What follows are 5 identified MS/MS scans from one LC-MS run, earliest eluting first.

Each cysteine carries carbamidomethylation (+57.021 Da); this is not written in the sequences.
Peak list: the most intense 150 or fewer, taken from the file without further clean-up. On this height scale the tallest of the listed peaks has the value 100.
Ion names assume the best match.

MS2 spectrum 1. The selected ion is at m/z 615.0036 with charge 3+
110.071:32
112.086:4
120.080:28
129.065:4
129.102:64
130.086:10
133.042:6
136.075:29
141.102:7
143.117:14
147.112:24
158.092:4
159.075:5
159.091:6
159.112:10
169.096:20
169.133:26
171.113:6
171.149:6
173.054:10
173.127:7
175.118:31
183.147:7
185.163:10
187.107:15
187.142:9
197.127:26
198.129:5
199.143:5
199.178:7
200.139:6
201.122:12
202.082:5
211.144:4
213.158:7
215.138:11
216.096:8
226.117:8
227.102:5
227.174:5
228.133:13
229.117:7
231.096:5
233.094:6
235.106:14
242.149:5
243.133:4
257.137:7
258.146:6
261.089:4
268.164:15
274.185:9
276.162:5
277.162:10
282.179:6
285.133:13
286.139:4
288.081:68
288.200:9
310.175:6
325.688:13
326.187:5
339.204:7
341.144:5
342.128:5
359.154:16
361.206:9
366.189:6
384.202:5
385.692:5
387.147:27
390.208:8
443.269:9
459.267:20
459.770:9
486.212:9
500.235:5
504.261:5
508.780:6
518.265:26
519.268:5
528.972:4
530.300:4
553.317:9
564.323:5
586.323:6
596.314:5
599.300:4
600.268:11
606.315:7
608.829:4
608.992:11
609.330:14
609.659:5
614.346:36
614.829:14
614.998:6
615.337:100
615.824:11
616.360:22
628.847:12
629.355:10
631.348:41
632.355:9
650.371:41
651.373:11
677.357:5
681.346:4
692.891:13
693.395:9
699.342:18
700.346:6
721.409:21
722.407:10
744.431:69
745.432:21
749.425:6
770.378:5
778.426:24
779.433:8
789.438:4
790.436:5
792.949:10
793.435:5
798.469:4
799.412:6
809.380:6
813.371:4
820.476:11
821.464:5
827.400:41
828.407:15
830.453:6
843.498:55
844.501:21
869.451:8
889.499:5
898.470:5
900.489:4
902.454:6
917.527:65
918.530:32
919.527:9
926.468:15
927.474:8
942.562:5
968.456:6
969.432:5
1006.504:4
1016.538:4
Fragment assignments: 175.118 y1 +R, 274.185 y2 +V, 553.317 y5 +HAA, 277.162 y5++, 650.371 y6 +P, 325.688 y6++, 721.409 y7 +A, 361.206 y7++, 820.476 y8 +V, 917.527 y9 +P, 459.267 y9++, 285.133 b2 +HF, 384.202 b3 +V, 600.268 b5 +SE, 699.342 b6 +V, 770.378 b7 +A, 385.692 b7++, 827.400 b8 +G, 926.468 b9 +V, 158.092 y1-NH3, 366.189 b3-H2O, 257.137 a2, 898.470 a9, 608.992 precursor-H2O+++, 609.330 precursor-NH3+++, 614.998 precursor+++, 228.133 VAG internal, 242.149 AAV internal, 268.164 PVA internal, 110.071 immonium H, 112.086 immonium R-NH3, 120.080 immonium F, 286.139 b2 isotope, 326.187 y6++ isotope, 459.770 y9++ isotope, 609.659 precursor-NH3+++ isotope, 651.373 y6 isotope, 700.346 b6 isotope, 722.407 y7 isotope, 828.407 b8 isotope, 918.530 y9 isotope, 919.527 y9 2nd isotope, 927.474 b9 isotope
Proposed sequence: HFVSEVAGVPVAPHAAVR
Confidence: 0.99
Modifications: none | Cleavages seen: 13 of 17

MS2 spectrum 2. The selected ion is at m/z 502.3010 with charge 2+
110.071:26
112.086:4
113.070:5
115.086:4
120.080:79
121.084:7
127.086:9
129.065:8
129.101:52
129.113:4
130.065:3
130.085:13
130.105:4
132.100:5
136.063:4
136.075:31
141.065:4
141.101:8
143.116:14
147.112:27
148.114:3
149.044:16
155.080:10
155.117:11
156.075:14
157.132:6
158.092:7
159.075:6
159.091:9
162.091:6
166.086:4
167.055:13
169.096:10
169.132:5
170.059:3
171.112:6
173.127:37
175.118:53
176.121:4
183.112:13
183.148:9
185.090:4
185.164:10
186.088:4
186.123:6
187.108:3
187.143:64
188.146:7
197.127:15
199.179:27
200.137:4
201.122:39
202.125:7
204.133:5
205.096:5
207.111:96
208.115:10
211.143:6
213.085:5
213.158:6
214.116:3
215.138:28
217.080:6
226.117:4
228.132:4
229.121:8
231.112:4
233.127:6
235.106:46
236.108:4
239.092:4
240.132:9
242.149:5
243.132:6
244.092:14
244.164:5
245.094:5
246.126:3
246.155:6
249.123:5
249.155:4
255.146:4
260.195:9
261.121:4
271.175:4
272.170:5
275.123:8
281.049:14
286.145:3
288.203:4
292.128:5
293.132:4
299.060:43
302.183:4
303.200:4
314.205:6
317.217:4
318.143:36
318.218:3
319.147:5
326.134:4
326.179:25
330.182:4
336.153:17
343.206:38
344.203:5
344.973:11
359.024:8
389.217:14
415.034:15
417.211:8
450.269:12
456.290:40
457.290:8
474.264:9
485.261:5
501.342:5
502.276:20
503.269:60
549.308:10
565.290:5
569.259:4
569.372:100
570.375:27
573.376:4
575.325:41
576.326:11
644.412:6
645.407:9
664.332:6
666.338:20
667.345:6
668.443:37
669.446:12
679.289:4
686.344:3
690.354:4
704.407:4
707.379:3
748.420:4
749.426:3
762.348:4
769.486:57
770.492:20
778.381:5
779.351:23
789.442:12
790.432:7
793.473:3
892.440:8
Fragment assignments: 175.118 y1 +R, 246.155 y2 +A, 343.206 y3 +P, 456.290 y4 +I, 569.372 y5 +I, 668.443 y6 +V, 769.486 y7 +T, 235.106 b2 +SF, 336.153 b3 +T, 158.092 y1-NH3, 326.179 y3-NH3, 450.269 y8-NH3++, 318.143 b3-H2O, 417.211 b4-H2O, 207.111 a2, 314.205 TVI internal, 112.086 immonium R-NH3, 120.080 immonium F, 129.113 immonium R, 121.084 immonium F isotope, 176.121 y1 isotope, 208.115 a2 isotope, 236.108 b2 isotope, 319.147 b3-H2O isotope, 457.290 y4 isotope, 570.375 y5 isotope, 669.446 y6 isotope, 770.492 y7 isotope
Proposed sequence: SFTVIIPAR
Confidence: 0.99
Modifications: none | Cleavages seen: 7 of 8

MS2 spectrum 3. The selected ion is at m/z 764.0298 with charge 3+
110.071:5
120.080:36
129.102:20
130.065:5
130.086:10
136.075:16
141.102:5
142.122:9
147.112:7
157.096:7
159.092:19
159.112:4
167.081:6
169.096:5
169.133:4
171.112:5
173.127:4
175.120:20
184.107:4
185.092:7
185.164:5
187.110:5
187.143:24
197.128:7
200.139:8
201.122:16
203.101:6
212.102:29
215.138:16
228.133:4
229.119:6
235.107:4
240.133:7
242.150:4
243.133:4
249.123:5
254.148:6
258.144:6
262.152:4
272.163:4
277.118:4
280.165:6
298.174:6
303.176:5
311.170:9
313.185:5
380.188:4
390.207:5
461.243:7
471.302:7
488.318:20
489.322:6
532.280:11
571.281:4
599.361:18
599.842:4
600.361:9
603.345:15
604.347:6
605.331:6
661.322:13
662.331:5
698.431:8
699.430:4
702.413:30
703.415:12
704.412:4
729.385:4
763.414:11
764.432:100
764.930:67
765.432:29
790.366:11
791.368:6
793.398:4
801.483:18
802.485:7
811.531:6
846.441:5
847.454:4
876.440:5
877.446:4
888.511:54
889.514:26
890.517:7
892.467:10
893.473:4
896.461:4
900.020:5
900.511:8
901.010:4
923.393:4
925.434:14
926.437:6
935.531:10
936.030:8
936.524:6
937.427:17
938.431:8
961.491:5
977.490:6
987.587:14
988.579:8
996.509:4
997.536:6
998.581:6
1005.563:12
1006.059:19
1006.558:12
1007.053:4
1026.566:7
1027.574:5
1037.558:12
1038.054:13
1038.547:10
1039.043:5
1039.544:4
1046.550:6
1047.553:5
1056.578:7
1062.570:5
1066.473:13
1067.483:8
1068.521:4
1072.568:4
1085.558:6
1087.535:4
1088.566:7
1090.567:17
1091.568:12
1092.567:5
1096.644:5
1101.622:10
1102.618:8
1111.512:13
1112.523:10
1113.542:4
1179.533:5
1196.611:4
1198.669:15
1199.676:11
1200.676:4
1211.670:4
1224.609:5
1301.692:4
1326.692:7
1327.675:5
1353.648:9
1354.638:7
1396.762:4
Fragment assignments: 175.120 y1 +R, 262.152 y2 +S, 390.207 y3 +Q, 461.243 y4 +A, 532.280 y5 +A, 661.322 y6 +E, 790.366 y7 +E, 937.427 y8 +F, 1066.473 y9 +E, 229.119 b2 +DL, 571.281 b5 +EGR, 925.434 b9, 1111.512 b10 +W, 1224.609 b11 +L, 1353.648 b12 +E, 201.122 a2, 120.080 immonium F, 159.092 immonium W, 662.331 y6 isotope, 791.368 y7 isotope, 926.437 b9 isotope, 938.431 y8 isotope, 1067.483 y9 isotope, 1112.523 b10 isotope
Proposed sequence: DLEGRPAGEWLEFEEAAQSR
Confidence: 0.99
Modifications: none | Cleavages seen: 13 of 19
Another precursor seems to contribute: LTGM(+15.99)AFRVPTPNVSVVDLTVR (3+, m/z 763.42): 215.138 b2, 488.318 y4, 603.345 y5, 702.413 y6, 793.398 b7, 801.483 y7, 888.511 y8, 892.467 b8, 1090.567 b10, 1101.622 y10, 1198.669 y11

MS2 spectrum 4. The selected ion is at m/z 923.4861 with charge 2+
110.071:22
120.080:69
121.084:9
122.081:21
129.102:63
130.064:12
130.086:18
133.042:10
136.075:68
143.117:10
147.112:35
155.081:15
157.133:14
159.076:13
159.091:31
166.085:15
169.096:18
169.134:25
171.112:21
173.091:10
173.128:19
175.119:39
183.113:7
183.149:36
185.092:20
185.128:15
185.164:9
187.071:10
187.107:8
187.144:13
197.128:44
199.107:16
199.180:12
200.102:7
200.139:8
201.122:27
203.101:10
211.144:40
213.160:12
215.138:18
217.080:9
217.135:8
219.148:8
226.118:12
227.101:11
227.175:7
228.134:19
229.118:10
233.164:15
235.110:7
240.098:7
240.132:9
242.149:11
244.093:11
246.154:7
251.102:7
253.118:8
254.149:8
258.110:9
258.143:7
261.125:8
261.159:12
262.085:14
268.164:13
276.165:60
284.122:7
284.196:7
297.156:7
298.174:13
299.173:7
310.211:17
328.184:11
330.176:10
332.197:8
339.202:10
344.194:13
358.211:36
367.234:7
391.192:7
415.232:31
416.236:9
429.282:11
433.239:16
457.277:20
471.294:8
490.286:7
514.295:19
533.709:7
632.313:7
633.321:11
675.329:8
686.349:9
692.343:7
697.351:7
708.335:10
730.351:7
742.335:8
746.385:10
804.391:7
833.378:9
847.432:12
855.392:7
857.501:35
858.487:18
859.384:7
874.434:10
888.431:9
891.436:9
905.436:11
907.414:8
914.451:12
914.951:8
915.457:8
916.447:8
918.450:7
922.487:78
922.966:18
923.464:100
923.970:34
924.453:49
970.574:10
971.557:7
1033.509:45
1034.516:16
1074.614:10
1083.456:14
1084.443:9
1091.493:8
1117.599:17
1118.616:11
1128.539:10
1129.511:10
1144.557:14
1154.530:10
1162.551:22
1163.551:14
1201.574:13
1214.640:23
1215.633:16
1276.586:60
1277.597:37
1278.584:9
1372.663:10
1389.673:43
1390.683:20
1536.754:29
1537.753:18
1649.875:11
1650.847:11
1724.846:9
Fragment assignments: 175.119 y1 +R, 276.165 y2 +T, 391.192 y3 +D, 633.321 y5 +EI, 847.432 y7 +TI, 1033.509 y9 +GE, 1162.551 y10 +E, 1276.586 y11 +N, 1389.673 y12 +I, 1536.754 y13 +F, 197.128 b2 +VP, 310.211 b3 +L, 457.277 b4 +F, 1144.557 y10-H2O, 1372.663 y12-NH3, 686.349 y12-H2O++, 169.134 a2, 429.282 a4, 358.211 PLF internal, 471.294 PLFI internal, 120.080 immonium F, 121.084 immonium F isotope, 1034.516 y9 isotope, 1163.551 y10 isotope, 1277.597 y11 isotope, 1390.683 y12 isotope, 1537.753 y13 isotope
Proposed sequence: VPLFINEGETIEIDTR
Confidence: 0.99
Modifications: none | Cleavages seen: 11 of 15

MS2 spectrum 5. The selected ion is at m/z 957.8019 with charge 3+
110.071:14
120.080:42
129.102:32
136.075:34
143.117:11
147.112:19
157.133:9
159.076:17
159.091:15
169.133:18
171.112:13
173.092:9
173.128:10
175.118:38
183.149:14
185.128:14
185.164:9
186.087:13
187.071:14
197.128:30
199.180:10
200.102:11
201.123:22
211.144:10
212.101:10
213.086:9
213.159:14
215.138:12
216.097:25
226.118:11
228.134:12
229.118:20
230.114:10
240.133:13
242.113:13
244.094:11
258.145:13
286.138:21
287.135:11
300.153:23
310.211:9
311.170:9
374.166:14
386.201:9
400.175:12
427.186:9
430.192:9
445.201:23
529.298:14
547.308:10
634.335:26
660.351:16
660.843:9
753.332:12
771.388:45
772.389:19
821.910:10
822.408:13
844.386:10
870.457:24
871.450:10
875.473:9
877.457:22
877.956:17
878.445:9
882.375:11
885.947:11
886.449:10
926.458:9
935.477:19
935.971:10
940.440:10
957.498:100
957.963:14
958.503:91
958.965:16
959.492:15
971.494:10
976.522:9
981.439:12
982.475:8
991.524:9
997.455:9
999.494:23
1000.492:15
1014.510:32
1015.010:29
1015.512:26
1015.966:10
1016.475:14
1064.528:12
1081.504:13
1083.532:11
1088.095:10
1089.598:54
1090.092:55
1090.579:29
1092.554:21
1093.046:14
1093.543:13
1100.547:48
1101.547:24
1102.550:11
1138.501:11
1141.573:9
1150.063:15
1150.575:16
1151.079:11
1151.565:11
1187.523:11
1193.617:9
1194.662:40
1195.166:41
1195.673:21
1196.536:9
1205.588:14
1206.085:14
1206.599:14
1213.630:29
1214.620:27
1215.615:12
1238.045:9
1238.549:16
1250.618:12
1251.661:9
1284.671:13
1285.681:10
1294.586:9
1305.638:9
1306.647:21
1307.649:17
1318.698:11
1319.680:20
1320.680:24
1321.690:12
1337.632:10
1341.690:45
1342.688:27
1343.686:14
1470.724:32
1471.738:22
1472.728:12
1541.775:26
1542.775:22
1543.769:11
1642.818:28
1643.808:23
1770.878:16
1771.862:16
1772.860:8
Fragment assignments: 175.118 y1 +R, 547.308 y4 +MLQ, 634.335 y5 +S, 771.388 y6 +H, 386.201 y6++, 870.457 y7 +V, 999.494 y8 +E, 1100.547 y9 +T, 1213.630 y10 +L, 1284.671 y11 +A, 1341.690 y12 +G, 1470.724 y13 +E, 1541.775 y14 +A, 1642.818 y15 +T, 821.910 y15++, 1770.878 y16 +Q, 885.947 y16++, 935.477 y17++ +V, 1014.510 y19++ +SA, 1092.554 y21++ +GV, 1150.063 y22++ +D, 1306.647 y25++ +NAQ, 159.076 b2 +AS, 374.166 b4 +TN, 445.201 b5 +A, 844.386 b9, 982.475 y8-NH3, 1083.532 y9-NH3, 926.458 y17-H2O++, 1205.588 y23-NH3++, 242.113 b3-H2O, 427.186 b5-H2O, 240.133 VSA-H2O internal, 258.145 VSA internal, 287.135 TNA internal, 430.192 QTAE internal, 110.071 immonium H, 772.389 y6 isotope, 822.408 y15++ isotope, 886.449 y16++ isotope, 935.971 y17++ isotope, 1000.492 y8 isotope, 1015.010 y19++ isotope, 1015.512 y19++ 2nd isotope, 1101.547 y9 isotope, 1102.550 y9 2nd isotope, 1150.575 y22++ isotope, 1151.079 y22++ 2nd isotope, 1206.085 y23-NH3++ isotope, 1285.681 y11 isotope, 1342.688 y12 isotope, 1343.686 y12 2nd isotope, 1471.738 y13 isotope, 1542.775 y14 isotope, 1543.769 y14 2nd isotope, 1643.808 y15 isotope
Proposed sequence: ASTNAQDGVSAVQTAEGALTEVHSMLQR
Confidence: 0.99
Modifications: none | Cleavages seen: 22 of 27

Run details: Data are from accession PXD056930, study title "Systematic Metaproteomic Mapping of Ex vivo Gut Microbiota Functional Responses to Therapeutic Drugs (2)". Sample details: organism: human gut metagenome; material: feces (ex vivo cultured gut microbiota). The protease used was trypsin. Instrument: Orbitrap Exploris 480, HCD.